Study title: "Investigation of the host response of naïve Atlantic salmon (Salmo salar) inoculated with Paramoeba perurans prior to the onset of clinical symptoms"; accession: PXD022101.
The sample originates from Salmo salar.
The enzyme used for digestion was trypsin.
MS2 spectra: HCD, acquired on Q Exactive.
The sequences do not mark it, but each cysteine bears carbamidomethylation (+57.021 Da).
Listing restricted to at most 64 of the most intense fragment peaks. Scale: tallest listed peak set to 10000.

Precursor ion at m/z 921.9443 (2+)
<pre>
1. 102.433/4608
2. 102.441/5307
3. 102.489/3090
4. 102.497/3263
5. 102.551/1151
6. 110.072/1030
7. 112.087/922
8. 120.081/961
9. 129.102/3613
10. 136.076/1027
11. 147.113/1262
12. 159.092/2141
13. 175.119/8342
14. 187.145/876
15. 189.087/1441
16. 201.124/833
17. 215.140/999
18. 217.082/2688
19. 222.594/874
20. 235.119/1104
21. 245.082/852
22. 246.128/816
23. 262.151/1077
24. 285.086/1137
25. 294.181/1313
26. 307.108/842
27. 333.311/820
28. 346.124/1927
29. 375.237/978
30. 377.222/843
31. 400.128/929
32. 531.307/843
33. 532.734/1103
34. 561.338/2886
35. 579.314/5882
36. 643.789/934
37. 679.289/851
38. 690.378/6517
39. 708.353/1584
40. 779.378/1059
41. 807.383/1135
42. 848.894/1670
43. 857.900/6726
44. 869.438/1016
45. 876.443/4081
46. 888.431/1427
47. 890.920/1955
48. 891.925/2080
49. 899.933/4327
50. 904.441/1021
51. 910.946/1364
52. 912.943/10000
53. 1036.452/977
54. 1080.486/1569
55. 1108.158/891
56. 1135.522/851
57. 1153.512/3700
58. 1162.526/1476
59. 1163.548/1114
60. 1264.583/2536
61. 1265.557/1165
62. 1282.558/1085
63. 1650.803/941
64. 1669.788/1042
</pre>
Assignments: 175.119 -> y1; 262.151 -> y2; 375.237 -> y3; 561.338 -> y5; 690.378 -> y6; 876.443 -> y8; 1264.583 -> y11; 807.383 -> y14++; 857.900 -> y15++; 579.314 -> b5; 708.353 -> b6; 1153.512 -> b10; 1282.558 -> b11; 848.894 -> y15-H2O++; 912.943 -> precursor-H2O++; 187.145 -> int. TL-CO; 189.087 -> int. ES-CO; 201.124 -> int. LS; 215.140 -> int. TL; 217.082 -> int. ES; 112.087 -> imm R-NH3
Sequence: KTLVDEVCADESVLSR, carrying a sodium ion in place of a proton (+21.982 Da) at an undetermined site [very likely]